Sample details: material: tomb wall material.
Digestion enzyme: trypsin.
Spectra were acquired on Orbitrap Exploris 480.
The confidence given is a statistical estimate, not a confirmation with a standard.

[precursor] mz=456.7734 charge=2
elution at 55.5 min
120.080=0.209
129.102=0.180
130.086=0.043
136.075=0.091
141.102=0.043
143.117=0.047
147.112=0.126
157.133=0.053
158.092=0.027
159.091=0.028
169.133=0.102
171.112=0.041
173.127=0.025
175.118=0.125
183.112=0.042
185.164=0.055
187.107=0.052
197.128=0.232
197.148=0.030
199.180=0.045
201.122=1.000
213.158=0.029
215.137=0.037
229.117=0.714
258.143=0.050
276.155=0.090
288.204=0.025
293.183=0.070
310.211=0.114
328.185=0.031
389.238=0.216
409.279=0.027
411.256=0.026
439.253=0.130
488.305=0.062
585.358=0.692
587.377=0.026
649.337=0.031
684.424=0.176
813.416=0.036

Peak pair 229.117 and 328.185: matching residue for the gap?
The two peaks differ by 99.068; this matches valine (V), residue mass 99.068.

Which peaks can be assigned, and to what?
y1	147.11
y2	276.16
y3	389.24
y4	488.31
y5	585.36
y5 2+	293.18
y6	684.42
b2	229.12
b3	328.19
y1-H2O	129.10
y1-NH3	130.09
y2-H2O	258.14
a2	201.12
int VP-CO	169.13
int LV-CO	185.16
int VP	197.13
int LV	213.16
int LVP	310.21
int LVPV	409.28
int PVLE	439.25

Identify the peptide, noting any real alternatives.
DLVPVLEK [firm]